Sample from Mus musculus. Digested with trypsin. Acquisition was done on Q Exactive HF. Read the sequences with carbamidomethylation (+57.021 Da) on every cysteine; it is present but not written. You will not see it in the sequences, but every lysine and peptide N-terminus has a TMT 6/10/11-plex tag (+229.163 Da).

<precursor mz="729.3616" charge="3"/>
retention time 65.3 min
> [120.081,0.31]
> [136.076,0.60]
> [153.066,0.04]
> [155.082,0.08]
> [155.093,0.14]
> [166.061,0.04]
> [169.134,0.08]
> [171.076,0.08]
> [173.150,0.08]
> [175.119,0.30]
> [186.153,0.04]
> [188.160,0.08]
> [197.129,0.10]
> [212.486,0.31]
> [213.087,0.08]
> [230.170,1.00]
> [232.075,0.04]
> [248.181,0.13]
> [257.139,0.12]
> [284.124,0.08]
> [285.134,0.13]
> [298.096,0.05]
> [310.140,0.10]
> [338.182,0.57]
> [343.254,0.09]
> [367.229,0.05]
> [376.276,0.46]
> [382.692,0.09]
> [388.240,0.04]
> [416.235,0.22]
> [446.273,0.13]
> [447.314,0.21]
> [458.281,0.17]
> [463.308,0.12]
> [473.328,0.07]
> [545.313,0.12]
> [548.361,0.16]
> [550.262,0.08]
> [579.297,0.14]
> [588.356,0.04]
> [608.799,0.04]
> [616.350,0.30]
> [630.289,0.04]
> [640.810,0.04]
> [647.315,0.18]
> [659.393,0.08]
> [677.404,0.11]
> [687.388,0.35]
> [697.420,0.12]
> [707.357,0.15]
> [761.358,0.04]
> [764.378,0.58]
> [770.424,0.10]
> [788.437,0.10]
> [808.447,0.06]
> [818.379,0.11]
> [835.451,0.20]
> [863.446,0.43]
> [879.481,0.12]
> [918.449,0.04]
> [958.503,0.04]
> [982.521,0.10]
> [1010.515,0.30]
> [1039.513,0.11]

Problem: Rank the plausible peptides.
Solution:
  GEYQGVFHCAMETAK (confidence 0.99)

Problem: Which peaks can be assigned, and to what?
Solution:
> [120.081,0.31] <imm F>
> [136.076,0.60] <imm Y>
> [153.066,0.04] <?>
> [155.082,0.08] <?>
> [155.093,0.14] <?>
> [166.061,0.04] <?>
> [169.134,0.08] <?>
> [171.076,0.08] <?>
> [173.150,0.08] <?>
> [175.119,0.30] <?>
> [186.153,0.04] <?>
> [188.160,0.08] <?>
> [197.129,0.10] <?>
> [212.486,0.31] <?>
> [213.087,0.08] <?>
> [230.170,1.00] <whole tag>
> [232.075,0.04] <?>
> [248.181,0.13] <?>
> [257.139,0.12] <?>
> [284.124,0.08] <?>
> [285.134,0.13] <?>
> [298.096,0.05] <?>
> [310.140,0.10] <?>
> [338.182,0.57] <?>
> [343.254,0.09] <?>
> [367.229,0.05] <?>
> [376.276,0.46] <y1>
> [382.692,0.09] <?>
> [388.240,0.04] <a2>
> [416.235,0.22] <b2>
> [446.273,0.13] <?>
> [447.314,0.21] <y2>
> [458.281,0.17] <?>
> [463.308,0.12] <?>
> [473.328,0.07] <?>
> [545.313,0.12] <?>
> [548.361,0.16] <y3>
> [550.262,0.08] <?>
> [579.297,0.14] <b3>
> [588.356,0.04] <?>
> [608.799,0.04] <?>
> [616.350,0.30] <?>
> [630.289,0.04] <?>
> [640.810,0.04] <?>
> [647.315,0.18] <?>
> [659.393,0.08] <y4-H2O>
> [677.404,0.11] <y4>
> [687.388,0.35] <?>
> [697.420,0.12] <?>
> [707.357,0.15] <b4>
> [761.358,0.04] <?>
> [764.378,0.58] <b5>
> [770.424,0.10] <?>
> [788.437,0.10] <?>
> [808.447,0.06] <y5>
> [818.379,0.11] <?>
> [835.451,0.20] <a6>
> [863.446,0.43] <b6>
> [879.481,0.12] <y6>
> [918.449,0.04] <?>
> [958.503,0.04] <?>
> [982.521,0.10] <a7>
> [1010.515,0.30] <b7>
> [1039.513,0.11] <y7>

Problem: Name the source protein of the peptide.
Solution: Mitochondrial dicarboxylate carrier (Slc25a10, Q9QZD8), residues 231 to 245.

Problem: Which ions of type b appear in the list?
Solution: b2, b3, b4, b5, b6 and b7.

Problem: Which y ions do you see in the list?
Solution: y1, y2, y3, y4, y5, y6 and y7.